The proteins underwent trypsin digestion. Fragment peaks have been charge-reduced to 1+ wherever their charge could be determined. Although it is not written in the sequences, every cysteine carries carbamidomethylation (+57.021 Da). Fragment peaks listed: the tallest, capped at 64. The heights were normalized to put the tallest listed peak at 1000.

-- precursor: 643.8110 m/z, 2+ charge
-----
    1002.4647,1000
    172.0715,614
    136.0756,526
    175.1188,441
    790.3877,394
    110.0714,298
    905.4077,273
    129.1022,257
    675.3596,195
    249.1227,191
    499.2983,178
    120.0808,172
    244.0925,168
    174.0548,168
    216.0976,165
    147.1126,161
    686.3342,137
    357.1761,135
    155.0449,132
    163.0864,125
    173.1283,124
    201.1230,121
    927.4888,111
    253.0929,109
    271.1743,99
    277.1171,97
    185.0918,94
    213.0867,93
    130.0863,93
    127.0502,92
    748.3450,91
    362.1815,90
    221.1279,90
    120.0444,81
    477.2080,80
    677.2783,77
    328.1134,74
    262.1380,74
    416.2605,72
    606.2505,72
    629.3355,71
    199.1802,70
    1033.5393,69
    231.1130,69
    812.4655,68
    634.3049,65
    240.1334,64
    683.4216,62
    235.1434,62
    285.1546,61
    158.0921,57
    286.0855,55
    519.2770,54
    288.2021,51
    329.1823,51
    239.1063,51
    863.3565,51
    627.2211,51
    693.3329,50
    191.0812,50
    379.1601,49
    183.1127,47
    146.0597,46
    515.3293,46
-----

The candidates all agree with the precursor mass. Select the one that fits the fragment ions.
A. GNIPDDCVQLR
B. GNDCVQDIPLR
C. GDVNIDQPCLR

It's A: GNIPDDCVQLR.

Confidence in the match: near certain
Annotated peaks:
y8 1002.4647
b2 172.0715
y1 175.1188
y6 790.3877
y7 905.4077
y5 675.3596
b2-NH3 155.0449
y2-NH3 271.1743
internal PDD 328.1134
y3 416.2605
b3 285.1546
y1-NH3 158.0921
y2 288.2021
y4 515.3293